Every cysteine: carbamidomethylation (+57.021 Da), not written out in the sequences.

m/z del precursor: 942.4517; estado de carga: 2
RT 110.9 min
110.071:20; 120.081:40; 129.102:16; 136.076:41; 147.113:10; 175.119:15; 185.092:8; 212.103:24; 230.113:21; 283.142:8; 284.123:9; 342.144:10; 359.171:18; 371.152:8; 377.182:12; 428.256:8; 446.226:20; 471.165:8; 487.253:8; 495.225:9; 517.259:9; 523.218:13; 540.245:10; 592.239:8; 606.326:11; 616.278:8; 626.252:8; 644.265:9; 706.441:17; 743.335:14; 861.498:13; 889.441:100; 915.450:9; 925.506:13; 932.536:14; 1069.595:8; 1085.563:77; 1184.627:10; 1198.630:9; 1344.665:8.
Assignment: QTFYCVPVPGESSWVK, probability 99%
Mass error: -1.9 ppm; Backbone bonds with an ion: 8 of 15; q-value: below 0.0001; Precursor neutral mass: 1882.889 Da
Matched peaks: 120.081 is Imm-F; 129.102 is y1-H2O; 136.076 is Imm-Y; 147.113 is y1; 212.103 is b2-H2O; 230.113 is b2; 284.123 is internal PGE; 359.171 is b3-H2O; 377.182 is b3; 523.218 is b4-NH3; 540.245 is b4; 606.326 is y5; 644.265 is internal PGESSW; 889.441 is y8; 1085.563 is y10; 1184.627 is y11; 1344.665 is y12

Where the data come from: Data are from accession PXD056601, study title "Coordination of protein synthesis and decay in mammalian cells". The sample is from Mus musculus. The protease here was trypsin. Instrument: Orbitrap Exploris 480, HCD.